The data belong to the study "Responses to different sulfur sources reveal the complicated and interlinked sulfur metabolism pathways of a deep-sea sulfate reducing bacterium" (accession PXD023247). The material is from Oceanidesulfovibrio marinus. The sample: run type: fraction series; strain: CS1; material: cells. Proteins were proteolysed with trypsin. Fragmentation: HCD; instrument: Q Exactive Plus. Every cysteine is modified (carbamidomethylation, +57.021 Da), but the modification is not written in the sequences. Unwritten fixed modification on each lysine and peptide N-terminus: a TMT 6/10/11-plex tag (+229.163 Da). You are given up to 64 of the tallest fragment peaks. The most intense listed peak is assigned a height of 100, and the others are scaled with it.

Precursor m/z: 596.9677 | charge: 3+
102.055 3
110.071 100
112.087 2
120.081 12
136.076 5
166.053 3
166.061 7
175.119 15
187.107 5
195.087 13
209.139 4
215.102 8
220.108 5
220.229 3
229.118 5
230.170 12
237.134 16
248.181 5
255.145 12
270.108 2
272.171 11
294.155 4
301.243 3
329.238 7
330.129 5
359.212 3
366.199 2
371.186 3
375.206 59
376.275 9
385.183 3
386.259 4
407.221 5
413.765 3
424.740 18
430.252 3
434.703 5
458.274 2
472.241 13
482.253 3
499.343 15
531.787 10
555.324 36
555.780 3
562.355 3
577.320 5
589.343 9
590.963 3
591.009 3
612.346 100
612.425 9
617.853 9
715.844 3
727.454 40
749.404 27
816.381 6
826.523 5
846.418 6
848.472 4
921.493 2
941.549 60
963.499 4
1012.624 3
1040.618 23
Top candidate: none found
Measured neutral mass: 1787.881 Da